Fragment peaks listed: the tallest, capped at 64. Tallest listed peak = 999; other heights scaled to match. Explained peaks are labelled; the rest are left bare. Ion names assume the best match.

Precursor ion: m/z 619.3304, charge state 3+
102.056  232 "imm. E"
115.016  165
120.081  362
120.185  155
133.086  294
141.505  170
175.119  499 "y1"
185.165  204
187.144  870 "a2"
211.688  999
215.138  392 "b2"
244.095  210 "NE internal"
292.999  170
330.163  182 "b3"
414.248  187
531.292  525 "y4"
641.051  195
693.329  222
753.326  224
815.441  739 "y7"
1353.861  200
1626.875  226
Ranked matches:
  TLDEIINELNAVNLER [0.90]
Chemical formula: C79H134N22O29
Calculated mass: 1854.9687 Da
Intensity explained: 49%
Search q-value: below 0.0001
Protein: Uncharacterized zinc protease YmxG (ymxG, Q04805)
Location: 368-383
Taxon: Bacillus subtilis
Observed mass: 1854.969 Da
Order not fixed by the main ion series: T1-L2, E4-L9, N10-V12, N13-E15

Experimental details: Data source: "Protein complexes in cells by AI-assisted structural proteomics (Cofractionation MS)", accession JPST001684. Source species: Bacillus subtilis subsp. subtilis str. 168. The sample: strain: 168. Proteins were digested with trypsin. Acquired on Q Exactive.